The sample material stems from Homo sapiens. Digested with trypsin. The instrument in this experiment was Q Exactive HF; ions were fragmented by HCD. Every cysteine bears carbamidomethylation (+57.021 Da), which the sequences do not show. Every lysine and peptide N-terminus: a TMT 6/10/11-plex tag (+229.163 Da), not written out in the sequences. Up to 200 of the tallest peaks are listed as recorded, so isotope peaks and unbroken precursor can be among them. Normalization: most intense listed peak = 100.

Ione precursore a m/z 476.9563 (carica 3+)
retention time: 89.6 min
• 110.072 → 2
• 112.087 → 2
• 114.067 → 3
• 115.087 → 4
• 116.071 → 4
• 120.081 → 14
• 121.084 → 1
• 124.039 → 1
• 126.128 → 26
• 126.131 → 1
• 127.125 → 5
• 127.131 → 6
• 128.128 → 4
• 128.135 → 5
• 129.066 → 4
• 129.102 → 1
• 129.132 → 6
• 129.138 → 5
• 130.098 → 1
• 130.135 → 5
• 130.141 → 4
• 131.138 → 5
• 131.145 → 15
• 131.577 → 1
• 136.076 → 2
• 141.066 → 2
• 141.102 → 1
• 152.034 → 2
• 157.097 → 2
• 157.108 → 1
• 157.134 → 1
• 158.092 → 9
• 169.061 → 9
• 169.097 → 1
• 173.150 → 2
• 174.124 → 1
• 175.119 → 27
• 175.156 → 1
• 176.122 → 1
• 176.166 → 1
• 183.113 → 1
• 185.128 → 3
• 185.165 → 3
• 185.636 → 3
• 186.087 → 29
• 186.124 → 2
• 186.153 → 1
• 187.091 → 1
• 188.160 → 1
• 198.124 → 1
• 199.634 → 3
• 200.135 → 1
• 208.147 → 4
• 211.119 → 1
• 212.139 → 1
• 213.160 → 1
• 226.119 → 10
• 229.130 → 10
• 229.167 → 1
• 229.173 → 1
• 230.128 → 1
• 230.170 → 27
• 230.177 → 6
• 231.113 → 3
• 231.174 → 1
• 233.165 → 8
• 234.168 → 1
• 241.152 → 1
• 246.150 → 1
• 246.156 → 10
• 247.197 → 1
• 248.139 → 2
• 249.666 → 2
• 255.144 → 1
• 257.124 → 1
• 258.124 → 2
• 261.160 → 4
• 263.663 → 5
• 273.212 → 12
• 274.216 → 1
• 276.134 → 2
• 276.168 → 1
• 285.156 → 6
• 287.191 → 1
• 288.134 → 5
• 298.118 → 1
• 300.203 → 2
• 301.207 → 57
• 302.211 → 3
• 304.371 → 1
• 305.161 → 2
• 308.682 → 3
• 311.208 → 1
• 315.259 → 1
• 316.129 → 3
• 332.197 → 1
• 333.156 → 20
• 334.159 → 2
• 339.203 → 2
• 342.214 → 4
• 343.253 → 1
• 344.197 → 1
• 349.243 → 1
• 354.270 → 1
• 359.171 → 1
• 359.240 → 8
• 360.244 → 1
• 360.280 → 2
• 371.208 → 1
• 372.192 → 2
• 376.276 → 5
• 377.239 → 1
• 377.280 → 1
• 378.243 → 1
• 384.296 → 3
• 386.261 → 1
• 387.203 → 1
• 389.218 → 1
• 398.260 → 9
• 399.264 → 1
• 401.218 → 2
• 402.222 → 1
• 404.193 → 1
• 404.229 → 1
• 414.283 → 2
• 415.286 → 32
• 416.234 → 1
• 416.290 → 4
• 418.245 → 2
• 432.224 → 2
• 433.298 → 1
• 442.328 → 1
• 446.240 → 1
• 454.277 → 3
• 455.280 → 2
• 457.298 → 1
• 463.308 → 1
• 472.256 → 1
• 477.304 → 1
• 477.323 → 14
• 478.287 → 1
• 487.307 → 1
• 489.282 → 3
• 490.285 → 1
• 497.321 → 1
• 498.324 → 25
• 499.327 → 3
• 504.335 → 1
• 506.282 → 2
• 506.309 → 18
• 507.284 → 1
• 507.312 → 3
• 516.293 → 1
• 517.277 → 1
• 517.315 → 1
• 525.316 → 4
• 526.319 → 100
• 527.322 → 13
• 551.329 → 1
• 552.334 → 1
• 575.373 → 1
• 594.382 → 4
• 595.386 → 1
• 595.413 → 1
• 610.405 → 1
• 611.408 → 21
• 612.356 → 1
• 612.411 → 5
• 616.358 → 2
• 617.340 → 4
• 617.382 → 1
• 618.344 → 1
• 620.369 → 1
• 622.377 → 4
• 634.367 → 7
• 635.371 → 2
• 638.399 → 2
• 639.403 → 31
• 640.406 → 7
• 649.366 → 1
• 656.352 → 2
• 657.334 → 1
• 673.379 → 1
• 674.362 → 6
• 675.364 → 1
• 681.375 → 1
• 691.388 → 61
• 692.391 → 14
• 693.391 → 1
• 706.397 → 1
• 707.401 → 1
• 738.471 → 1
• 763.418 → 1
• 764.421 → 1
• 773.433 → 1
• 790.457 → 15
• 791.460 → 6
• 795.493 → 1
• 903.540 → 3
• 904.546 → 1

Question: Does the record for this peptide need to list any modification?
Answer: No.

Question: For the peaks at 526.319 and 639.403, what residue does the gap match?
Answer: Delta = 113.084; match: leucine or isoleucine (L/I) (residue mass 113.084).

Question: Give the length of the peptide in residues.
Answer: It contains 11 residues.

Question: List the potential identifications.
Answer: APQLVGQFIAR
Conf.: 0.99

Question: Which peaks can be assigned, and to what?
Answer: imm. R-17 112.087, imm. F 120.081, imm. F+i 121.084, reporter 126.128, reporter 126.131, reporter 127.125, reporter 127.131, reporter 128.128, reporter 128.135, int. VG-28 129.102, reporter 129.132, reporter 129.138, reporter 130.135, reporter 130.141, reporter 131.138, reporter 131.145, int. VG 157.097, y1-18 157.108, int. IA-28 157.134, y1-17 158.092, y1 175.119, y1+i 176.122, int. IA 185.128, int. LV-28 185.165, int. GQ 186.087, int. GQ+i 187.091, int. PQ-28 198.124, int. LV 213.160, int. PQ 226.119, y2-17 229.130, whole tag 230.170, whole tag+i 231.174, int. FI-28 233.165, int. FI-28+i 234.168, y2 246.156, int. QF-28 248.139, int. FI 261.160, a1 273.212, a1+i 274.216, int. QF 276.134, int. VGQ 285.156, b1 301.207, b1+i 302.211, int. FIA 332.197, int. GQF 333.156, int. GQF+i 334.159, int. PQL 339.203, y3-17 342.214, y3 359.240, y3+i 360.244, int. QFI 389.218, b2 398.260, b2+i 399.264, int. VGQF 432.224, int. GQFI 446.240, y4-17 489.282, y4-17+i 490.285, a3 498.324, a3+i 499.327, y4 506.309, y4+i 507.312, b3 526.319, b3+i 527.322, a4 611.408, a4+i 612.411, y5-17 617.340, y5-17+i 618.344, b4-17 622.377, y5 634.367, y5+i 635.371, b4 639.403, b4+i 640.406, y6-17 674.362, y6-17+i 675.364, y6 691.388, y6+i 692.391, y6+2i 693.391, b5 738.471, y7-17 773.433, y7 790.457, y7+i 791.460, b6 795.493, y8 903.540, y8+i 904.546

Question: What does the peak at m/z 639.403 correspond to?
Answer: m/z 639.403 represents b4, namely the first 4 residues (APQL), charge 1+.

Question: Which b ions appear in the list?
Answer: b1, b2, b3, b4, b5 and b6.